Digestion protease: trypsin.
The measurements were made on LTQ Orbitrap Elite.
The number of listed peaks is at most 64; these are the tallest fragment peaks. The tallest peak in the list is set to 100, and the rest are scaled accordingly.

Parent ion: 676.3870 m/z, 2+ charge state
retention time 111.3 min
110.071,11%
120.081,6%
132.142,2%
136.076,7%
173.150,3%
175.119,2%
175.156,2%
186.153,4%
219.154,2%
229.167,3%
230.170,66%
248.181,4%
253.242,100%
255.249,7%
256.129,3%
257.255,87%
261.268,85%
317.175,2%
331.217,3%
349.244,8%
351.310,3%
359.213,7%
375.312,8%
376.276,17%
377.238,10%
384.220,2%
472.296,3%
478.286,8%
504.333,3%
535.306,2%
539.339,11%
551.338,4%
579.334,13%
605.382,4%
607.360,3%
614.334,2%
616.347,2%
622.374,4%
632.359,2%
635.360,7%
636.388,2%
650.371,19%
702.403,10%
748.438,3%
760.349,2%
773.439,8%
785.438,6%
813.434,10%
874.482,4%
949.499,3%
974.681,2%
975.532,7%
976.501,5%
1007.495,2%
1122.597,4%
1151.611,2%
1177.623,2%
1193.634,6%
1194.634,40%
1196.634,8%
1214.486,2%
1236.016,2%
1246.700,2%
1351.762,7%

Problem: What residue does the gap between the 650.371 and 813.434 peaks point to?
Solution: The observed gap, 163.063, agrees with the residue mass of tyrosine (Y), 163.063.

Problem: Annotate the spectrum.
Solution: 376.28: y(1); 539.34: y(2); 702.40: y(3); 773.44: y(4); 874.48: y(5); 975.53: y(6); 377.24: b(1); 478.29: b(2); 579.33: b(3); 650.37: b(4); 813.43: b(5); 976.50: b(6); 632.36: b(4)-H2O; 349.24: a(1); 551.34: a(3); 622.37: a(4); 785.44: a(5); 1351.76: precursor; 120.08: F immonium; 136.08: Y immonium; 230.17: tag ion

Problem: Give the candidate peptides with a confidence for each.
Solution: (+229.16)-FTTAYYK(+229.16)
Reliability: confident, 99%
Could also be: none close

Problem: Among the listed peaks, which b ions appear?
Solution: b1, b2, b3, b4, b5 and b6.

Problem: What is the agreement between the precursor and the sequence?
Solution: The calculated m/z is 676.3867, so the error is +0.4 ppm.